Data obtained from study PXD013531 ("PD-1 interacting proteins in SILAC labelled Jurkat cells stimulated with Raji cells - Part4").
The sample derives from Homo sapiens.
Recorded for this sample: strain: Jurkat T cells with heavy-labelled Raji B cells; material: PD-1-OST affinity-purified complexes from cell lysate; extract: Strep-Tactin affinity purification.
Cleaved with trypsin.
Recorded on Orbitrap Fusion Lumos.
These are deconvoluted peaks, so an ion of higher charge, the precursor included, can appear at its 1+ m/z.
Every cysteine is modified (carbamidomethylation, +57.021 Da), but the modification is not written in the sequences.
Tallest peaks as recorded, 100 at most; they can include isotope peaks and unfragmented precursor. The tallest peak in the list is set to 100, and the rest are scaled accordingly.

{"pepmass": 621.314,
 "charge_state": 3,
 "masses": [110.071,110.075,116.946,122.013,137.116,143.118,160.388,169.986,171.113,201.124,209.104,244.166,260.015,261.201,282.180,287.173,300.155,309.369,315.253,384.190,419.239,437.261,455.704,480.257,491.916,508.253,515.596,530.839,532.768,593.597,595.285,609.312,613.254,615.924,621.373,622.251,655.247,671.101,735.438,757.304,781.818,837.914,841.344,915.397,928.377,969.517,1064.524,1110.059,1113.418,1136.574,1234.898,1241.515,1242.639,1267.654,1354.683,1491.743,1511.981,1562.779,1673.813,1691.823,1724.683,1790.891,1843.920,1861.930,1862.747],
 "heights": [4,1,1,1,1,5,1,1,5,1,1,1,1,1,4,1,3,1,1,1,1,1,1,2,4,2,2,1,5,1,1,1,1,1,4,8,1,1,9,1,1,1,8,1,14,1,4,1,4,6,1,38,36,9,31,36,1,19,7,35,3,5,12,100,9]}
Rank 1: AVEAHSGASTTDSSLR[Label:13C(6)15N(4)]PR[Label:13C(6)15N(4)] [fairly confident, 90%]
Modifications: a heavy SILAC label on R16 and a heavy SILAC label on R18
Formula: C62[13C]12H124N18[15N]8O29
Monoisotopic mass: 1860.9193 Da
Cleavages seen: 8 of 17
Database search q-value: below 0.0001
Source protein: Sphingosine 1-phosphate receptor 4 (S1PR4, O95977)
Protein's organism: Homo sapiens
Observed mass: 1860.920 Da
Order not shown by the fragments: G7-D12, S13-R16, P17-R18
Labelled peaks: Imm-H (110.071) | a2+ (143.118) | b2+ (171.113) | int. SL (201.124) | int. AH (209.104) | y2+ (282.180) | b3+ (300.155) | a5+ (480.257) | b5+ (508.253) | b6+ (595.285) | y6+ (735.438) | y12+ (1267.654) | y13+ (1354.683) | y14+ (1491.743) | y15+ (1562.779) | y16-H2O+ (1673.813) | y16+ (1691.823) | y17+ (1790.891) | parent+ (1861.930)